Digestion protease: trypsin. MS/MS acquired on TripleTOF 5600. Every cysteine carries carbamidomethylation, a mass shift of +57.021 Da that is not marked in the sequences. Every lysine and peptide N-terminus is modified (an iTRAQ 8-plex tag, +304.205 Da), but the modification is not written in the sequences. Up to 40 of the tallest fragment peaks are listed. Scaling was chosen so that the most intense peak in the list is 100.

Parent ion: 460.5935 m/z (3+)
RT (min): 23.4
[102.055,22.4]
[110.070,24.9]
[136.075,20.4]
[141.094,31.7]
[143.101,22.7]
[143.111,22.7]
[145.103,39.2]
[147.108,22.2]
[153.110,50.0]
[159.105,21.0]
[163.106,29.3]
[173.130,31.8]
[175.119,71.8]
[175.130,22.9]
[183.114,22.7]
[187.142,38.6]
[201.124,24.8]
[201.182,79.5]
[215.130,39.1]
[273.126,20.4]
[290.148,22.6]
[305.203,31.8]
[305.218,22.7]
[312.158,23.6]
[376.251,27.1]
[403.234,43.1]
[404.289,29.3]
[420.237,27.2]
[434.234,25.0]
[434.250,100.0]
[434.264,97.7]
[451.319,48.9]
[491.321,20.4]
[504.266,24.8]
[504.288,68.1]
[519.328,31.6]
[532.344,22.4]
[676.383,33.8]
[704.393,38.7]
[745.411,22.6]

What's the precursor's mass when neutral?
That works out to 1378.759 Da: (m/z − 1.00728) × 3.

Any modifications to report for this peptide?
No modification to report.

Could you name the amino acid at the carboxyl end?
R, arginine.

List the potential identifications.
ELESLTLDR
Chance of being right: 99%

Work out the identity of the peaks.
102.06 imm. E, 175.12 y1, 290.15 y2, 403.23 y3, 434.25 b1, 504.29 y4, 676.38 b3, 704.39 y6, 745.41 b4-H2O

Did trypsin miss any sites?
No missed sites.

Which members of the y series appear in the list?
y1, y2, y3, y4 and y6.